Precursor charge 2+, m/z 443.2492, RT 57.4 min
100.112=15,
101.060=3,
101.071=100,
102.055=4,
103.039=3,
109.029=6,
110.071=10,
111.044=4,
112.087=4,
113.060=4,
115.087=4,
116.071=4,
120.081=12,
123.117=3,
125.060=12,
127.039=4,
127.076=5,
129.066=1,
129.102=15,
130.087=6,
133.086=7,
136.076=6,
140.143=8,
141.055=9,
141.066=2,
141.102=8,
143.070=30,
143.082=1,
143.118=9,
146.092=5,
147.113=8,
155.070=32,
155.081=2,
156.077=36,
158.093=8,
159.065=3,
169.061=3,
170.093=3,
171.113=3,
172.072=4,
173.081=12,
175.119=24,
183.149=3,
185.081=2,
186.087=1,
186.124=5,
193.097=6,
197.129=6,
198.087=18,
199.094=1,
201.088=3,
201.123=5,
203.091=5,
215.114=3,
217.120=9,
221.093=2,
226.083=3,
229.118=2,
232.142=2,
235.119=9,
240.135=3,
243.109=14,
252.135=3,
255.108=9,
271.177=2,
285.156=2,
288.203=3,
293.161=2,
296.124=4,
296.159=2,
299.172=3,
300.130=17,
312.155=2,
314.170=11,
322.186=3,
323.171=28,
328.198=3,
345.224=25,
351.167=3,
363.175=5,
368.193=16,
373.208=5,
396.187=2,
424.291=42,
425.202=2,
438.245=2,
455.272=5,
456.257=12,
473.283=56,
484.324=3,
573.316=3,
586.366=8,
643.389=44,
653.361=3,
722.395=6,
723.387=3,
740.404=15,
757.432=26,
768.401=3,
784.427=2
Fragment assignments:
101.071: a1
112.087: imm(R-NH3)
129.066: b1
158.093: y1-NH3
175.119: y1
215.114: a2
226.083: b2-NH3
243.109: b2
271.177: y2-NH3
285.156: int(NGI)
288.203: y2
299.172: int(GIQ)
300.130: b3
328.198: y3-NH3
345.224: y3
396.187: b4-NH3
455.272: y4-H2O
456.257: y4-NH3
473.283: y4
586.366: y5
643.389: y6
740.404: y7-NH3
757.432: y7
Peptide: [Carbamidomethyl]-ANGIQGLR (high)
Molecular formula: C36H64N14O12
Cleavages seen: 7 of 7
Protein's organism: Homo sapiens
Order taken from the database: none

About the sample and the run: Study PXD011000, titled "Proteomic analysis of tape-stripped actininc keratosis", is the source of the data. Sample organism: Homo sapiens. The sample: material: skin stratum corneum (tape strip); clinical group: actinic keratosis lesion. The proteins were cleaved with trypsin. Acquisition: HCD on Q Exactive.